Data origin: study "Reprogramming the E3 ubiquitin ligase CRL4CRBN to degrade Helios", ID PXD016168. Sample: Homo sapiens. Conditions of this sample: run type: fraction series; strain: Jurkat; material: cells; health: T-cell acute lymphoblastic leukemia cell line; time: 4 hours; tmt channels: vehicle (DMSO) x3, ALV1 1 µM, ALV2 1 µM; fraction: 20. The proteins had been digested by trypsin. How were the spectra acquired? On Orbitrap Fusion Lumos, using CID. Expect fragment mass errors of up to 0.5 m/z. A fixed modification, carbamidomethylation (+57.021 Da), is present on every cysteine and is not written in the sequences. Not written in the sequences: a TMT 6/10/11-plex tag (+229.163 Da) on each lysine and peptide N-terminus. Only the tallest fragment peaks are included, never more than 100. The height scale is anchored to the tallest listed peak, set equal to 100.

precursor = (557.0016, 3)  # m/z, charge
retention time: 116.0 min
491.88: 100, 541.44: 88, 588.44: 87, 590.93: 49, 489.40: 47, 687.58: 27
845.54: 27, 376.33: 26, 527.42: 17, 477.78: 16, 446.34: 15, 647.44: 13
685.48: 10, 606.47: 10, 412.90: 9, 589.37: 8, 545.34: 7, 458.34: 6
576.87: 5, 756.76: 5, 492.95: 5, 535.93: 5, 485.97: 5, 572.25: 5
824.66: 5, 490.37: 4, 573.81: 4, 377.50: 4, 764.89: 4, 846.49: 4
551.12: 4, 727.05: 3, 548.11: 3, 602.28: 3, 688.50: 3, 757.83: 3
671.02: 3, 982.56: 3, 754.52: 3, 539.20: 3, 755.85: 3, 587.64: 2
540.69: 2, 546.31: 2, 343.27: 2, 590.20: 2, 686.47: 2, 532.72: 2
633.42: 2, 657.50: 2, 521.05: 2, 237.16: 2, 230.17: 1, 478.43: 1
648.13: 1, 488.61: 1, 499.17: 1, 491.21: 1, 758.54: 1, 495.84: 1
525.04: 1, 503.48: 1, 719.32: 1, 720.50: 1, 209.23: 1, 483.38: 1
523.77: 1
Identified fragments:
- 376.33: y1 +K
- 489.40: y2 +L
- 588.44: y3 +V
- 687.58: y4 +V
- 824.66: y5 +H
- 412.90: y5^2
- 606.47: y8^2 +NIC
- 343.27: b1 +L
- 458.34: b2 +D
- 572.25: b3 +N
- 685.48: b4 +I
- 845.54: b5 +C
- 982.56: b6 +H
- 491.88: b6^2
- 541.44: b7^2 +V
- 590.93: b8^2 +V
- 647.44: b9^2 +L
- 377.50: y1 13C
- 490.37: y2 13C
- 589.37: y3 13C
- 686.47: b4 13C
- 688.50: y4 13C
- 846.49: b5 13C
Candidates:
1. LDNICHVVLK (prob. 99%)
Explained intensity: 78%
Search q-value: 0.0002
From protein: Chromodomain-helicase-DNA-binding protein 6 (CHD6, Q8TD26)
Protein's organism: Homo sapiens
Neutral mass: 1667.983 Da
Residues whose order the peaks leave open: none